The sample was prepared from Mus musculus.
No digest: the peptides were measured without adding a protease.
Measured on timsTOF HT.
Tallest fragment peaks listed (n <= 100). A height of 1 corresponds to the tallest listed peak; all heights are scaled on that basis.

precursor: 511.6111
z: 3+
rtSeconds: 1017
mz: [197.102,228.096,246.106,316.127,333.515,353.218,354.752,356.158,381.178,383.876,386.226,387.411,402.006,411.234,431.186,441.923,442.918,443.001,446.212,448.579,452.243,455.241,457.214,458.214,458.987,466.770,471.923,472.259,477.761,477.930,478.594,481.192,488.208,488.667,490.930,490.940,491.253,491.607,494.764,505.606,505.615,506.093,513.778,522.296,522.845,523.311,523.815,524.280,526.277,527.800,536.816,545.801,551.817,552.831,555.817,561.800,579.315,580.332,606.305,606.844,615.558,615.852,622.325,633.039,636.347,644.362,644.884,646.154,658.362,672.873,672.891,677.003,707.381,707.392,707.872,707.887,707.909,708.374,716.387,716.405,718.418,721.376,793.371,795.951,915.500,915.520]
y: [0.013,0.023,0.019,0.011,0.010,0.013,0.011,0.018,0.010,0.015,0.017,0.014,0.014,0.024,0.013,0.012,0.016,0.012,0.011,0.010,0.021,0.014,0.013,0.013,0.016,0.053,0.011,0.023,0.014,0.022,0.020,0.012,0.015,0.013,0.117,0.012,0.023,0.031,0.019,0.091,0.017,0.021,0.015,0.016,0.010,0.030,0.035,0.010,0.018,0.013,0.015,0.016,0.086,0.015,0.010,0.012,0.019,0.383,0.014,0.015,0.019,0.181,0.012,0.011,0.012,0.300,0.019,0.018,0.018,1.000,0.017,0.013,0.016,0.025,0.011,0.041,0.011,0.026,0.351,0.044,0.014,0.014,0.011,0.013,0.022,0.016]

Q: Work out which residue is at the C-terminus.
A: Glycine, symbol G.

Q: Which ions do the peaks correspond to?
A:
mz,ion
466.770,y9++
523.311,y10++ +L
551.817,y11++ +G
580.332,y12++ +G
615.852,y13++ +A
644.362,y14++ +G
672.873,y15++ +G
716.387,y16++ +S
477.930,y16+++
246.106,b3 +TSG
431.186,b6 +GAG
488.208,b7 +G
658.362,y6-NH3
386.226,y7-NH3++
915.500,y9-NH3
606.844,y13-H2O++
707.381,y16-H2O++
707.872,y16-NH3++
228.096,b3-H2O
356.158,b5-H2O
505.606,parent-H2O+++
523.815,y10++ isotope

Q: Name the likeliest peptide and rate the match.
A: TSGGAGGLGSLRSSRLG - 99%